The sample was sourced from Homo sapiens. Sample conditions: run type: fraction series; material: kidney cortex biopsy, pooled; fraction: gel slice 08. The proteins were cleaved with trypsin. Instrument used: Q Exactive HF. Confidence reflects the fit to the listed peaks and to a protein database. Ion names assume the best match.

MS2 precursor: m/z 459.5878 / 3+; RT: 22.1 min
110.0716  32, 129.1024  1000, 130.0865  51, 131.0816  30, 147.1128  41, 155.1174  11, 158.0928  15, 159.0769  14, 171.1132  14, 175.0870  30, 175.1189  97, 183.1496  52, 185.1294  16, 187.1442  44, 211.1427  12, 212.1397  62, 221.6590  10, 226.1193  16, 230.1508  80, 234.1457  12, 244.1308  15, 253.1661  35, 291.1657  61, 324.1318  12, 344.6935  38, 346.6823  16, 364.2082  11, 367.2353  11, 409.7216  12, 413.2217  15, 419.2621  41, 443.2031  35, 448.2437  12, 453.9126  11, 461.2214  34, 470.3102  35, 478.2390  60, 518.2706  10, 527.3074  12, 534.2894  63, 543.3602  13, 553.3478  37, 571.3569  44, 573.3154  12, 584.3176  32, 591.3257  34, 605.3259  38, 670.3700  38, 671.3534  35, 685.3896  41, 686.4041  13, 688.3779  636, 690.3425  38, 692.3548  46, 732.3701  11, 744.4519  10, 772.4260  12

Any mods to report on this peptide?
No modification to report.

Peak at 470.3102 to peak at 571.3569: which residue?
Here the gap is 101.0467, a match for threonine (T) with its residue mass of 101.0477.

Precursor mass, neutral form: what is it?
Result 1375.742 Da; calc: (m/z − 1.00728) × 3.

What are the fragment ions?
129.1024 -> y1-H2O; 130.0865 -> y1-NH3; 147.1128 -> y1; 234.1457 -> y2; 253.1661 -> b2-NH3; 291.1657 -> y3; 346.6823 -> y7^2; 419.2621 -> y4; 453.9126 -> precursor-NH3^3; 470.3102 -> b4; 534.2894 -> y5; 543.3602 -> a5; 553.3478 -> b5-H2O; 571.3569 -> b5; 605.3259 -> y6; 685.3896 -> b6; 692.3548 -> y7; 772.4260 -> b7

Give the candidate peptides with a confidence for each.
IRLSTNSADKGSK
Reliability: 99%

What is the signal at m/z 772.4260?
The ion b7 accounts for m/z 772.4260: the first 7 residues (IRLSTNS), charge 1+.

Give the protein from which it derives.
Amino acid transporter heavy chain SLC3A1 (SLC3A1, Q07837), residues 620 to 632.